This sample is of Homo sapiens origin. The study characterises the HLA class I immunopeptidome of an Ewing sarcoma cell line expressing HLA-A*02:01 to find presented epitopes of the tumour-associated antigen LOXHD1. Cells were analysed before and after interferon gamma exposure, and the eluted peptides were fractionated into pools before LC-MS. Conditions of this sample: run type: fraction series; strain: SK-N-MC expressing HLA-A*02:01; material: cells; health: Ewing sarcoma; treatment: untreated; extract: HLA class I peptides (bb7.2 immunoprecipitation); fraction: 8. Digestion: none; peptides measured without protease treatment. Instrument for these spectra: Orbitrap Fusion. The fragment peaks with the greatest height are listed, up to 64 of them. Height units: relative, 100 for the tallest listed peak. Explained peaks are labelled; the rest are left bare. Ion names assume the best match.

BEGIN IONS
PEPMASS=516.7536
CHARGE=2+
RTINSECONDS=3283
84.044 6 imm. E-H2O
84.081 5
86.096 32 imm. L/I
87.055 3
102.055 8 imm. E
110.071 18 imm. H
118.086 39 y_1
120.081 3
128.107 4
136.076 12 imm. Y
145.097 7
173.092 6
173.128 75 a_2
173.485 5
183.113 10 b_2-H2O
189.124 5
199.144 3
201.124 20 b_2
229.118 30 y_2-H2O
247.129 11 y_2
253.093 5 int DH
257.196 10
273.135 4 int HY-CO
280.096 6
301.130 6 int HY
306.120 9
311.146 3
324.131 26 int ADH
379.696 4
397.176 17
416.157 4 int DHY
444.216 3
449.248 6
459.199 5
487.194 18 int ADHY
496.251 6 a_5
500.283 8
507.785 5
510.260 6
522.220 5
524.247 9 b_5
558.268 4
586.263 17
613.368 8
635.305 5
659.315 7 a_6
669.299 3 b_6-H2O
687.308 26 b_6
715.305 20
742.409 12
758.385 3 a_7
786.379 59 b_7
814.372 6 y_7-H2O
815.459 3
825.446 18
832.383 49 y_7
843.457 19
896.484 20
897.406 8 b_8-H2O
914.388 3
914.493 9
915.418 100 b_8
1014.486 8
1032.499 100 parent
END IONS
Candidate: SIADHYVEV
Estimated confidence: 99%
Modifications: none
Formula: C46H69N11O16
Mass error: +0.3 ppm
Cleavages seen: 5 of 8
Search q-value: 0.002
Source protein: Cartilage-associated protein (CRTAP, O75718)
Organism: Homo sapiens
Neutral mass: 1031.493 Da
Likely co-fragmented peptide: RLTELETAV, charge 2, m/z 516.29; its peaks: 189.124 [y_2], 500.283 [b_4], 613.368 [b_5], 742.409 [b_6], 843.457 [b_7], 914.493 [b_8]